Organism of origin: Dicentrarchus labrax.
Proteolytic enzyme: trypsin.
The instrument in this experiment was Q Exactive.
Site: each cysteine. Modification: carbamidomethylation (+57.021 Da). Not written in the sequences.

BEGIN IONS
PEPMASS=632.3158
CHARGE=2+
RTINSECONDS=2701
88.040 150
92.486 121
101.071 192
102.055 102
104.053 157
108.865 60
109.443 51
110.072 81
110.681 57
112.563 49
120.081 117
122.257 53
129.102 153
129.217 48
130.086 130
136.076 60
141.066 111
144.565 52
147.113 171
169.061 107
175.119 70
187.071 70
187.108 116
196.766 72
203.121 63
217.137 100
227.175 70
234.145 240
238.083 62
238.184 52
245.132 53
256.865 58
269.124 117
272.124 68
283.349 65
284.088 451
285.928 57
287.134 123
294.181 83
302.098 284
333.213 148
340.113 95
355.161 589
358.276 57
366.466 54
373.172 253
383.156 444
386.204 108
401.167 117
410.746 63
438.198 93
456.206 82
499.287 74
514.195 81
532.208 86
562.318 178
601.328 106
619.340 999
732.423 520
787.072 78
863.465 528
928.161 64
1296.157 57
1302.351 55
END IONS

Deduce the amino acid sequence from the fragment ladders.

At charge 2+, a precursor m/z of 632.3158 gives a neutral mass of 1262.617 Da.

Start at 19.018 (water plus a proton) and follow the y series from the C-terminus:
y1 147.113: +128.095 = K
y2 234.145: +87.032 = S
y3 333.213: +99.068 = V
y5 562.318: +229.105 = perhaps Q + T (order unknown)
y6 619.340: +57.022 = G
y7 732.423: +113.083 = L/I
y8 863.465: +131.042 = M
Beyond the last y ion, up to the whole peptide (MH+): 400.16 = a gap, not read here

b series, read from the N-terminus, beginning at a proton (1.007):
b? 187.071: +186.064 = perhaps W, or A + D, or E + G (order unknown)
b? 302.098: +115.027 = D
b? 401.167: +99.069 = V
b? 532.208: +131.041 = M

Combined: [gap 186.064]DVMLG[gap 229.105]VSK. These steps give only the mass of each gap. L is written for L/I.

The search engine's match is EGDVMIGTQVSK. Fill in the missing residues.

186.064 Da is EG, whose residues add up to 186.064.
229.105 Da is TQ, whose residues add up to 229.106.
Whole peptide: calculated 1262.618 Da, measured 1262.617.

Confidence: 99%
Ions assigned: 88.040 is immonium D, 101.071 is immonium Q, 102.055 is a1, 104.053 is immonium M, 129.102 is y1-H2O, 130.086 is y1-NH3, 147.113 is y1, 169.061 is b2-H2O, 187.071 is b2, 187.108 is int VS, 217.137 is int MI-CO, 234.145 is y2, 245.132 is int MI, 269.124 is int GTQ-H2O, 272.124 is int GDV, 284.088 is b3-H2O, 287.134 is int GTQ, 302.098 is b3, 333.213 is y3, 373.172 is a4, 383.156 is b4-H2O, 386.204 is int GTQV, 401.167 is b4, 514.195 is b5-H2O, 532.208 is b5, 562.318 is y5, 601.328 is y6-H2O, 619.340 is y6, 732.423 is y7, 863.465 is y8